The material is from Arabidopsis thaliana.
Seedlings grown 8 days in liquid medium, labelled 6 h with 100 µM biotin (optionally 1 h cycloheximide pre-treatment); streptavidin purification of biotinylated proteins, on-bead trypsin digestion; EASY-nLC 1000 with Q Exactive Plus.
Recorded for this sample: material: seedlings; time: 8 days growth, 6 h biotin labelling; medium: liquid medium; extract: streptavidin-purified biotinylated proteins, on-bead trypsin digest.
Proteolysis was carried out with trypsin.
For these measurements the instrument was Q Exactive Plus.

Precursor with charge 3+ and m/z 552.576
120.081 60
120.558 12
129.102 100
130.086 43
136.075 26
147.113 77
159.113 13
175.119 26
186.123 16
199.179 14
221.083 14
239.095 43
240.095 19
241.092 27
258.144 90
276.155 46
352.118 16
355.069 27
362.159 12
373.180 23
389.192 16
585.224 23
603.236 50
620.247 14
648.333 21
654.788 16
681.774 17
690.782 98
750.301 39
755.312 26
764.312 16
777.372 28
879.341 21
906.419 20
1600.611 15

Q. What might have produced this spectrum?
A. ESRDDFEETRDEK
Match confidence: high

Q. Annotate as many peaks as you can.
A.
120.081,immonium F
129.102,y1-H2O
130.086,y1-NH3
147.113,y1
258.144,y2-H2O
276.155,y2
373.180,b3
389.192,y6^2
585.224,b5-H2O
603.236,b5
648.333,y5
681.774,b11-H2O^2
690.782,b11^2
750.301,b6
755.312,b12^2
777.372,y6
879.341,b7
906.419,y7

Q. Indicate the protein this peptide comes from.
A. Low-temperature-induced 78 kDa protein (RD29A, Q06738), residues 485 to 497 (shared; other genes: 3).

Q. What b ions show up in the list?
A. b3, b5, b6, b7, b11 and b12.